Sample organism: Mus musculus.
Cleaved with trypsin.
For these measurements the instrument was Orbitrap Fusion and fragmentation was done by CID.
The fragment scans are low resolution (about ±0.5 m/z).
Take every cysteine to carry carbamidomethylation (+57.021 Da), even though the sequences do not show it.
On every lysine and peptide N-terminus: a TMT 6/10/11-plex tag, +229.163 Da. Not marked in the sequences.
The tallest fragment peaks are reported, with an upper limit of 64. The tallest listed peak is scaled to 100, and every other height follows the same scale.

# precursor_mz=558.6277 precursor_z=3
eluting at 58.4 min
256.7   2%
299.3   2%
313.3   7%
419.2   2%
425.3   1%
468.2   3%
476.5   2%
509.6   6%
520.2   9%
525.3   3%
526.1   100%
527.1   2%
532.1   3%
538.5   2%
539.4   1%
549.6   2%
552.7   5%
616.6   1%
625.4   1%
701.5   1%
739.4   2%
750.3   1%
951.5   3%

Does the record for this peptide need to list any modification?
Yes; phosphorylation on S3.

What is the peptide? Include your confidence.
RGS(ph)LPDNSILHR - near certain

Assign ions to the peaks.
y6+ = 739.4, b7++ = 525.3, b3-H3PO4++ = 256.7, b8-H3PO4++ or y4-H2O+ = 520.2, p-H3PO4+++ = 526.1, p-H2O+++ = 552.7

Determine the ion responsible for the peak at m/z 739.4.
At m/z 739.4: y6+, corresponding to the last 6 residues (NSILHR), charge 1+.

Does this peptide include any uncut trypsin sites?
missed=1; after R1.